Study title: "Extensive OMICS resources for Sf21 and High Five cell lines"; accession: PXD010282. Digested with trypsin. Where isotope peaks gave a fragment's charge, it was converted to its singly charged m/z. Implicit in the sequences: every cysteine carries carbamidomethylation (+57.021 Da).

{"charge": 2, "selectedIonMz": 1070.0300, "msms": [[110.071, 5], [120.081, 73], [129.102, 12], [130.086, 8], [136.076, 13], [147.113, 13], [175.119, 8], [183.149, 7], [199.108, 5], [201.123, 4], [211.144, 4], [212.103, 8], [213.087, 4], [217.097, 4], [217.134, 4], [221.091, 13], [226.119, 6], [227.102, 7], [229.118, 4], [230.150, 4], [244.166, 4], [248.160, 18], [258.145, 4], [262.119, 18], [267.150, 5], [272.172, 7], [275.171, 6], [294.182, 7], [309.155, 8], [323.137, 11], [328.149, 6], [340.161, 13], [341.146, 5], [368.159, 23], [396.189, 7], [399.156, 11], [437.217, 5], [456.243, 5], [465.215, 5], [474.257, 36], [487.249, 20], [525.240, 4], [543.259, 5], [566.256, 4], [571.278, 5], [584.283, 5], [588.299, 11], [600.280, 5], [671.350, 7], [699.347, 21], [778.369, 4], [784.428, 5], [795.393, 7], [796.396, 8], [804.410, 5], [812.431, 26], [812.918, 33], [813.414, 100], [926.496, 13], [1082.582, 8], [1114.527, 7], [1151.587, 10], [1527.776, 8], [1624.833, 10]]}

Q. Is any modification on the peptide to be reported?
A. No modifications to list.

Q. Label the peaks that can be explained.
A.
ion	m/z
y7	813.414
imm(F)	120.081
y4	474.257
y15 2+	812.918
b3	368.159
y2	248.160
imm(Y)	136.076
a3	340.161
b2	221.091
y8	926.496
y1	147.113
y1-H2O	129.102
int NPE-H2O	323.137
y5	588.299
y15	1624.833
int PPN	309.155
y1-NH3	130.086
int PN	212.103
y14	1527.776
y10	1082.582
int PE	227.102
int IP-CO	183.149
y7-H2O	795.393
int PPNS	396.189
int PQ	226.119
int PET	328.149
int PQNP	437.217
int PPNSF	543.259
int NPE	341.146
int PPNSFG	600.280
y4-H2O	456.243
int PE-CO	199.108
y5-NH3	571.278
y15-NH3 2+	804.410
int PQNPE	566.256
int IP	211.144
y2-H2O	230.150

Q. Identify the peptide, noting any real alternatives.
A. YGFFPPNSFGVIPQNPETK
P(correct): 0.99
Alternatives: nothing close

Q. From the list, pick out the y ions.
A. y1, y2, y4, y5, y7, y8, y10, y14 and y15.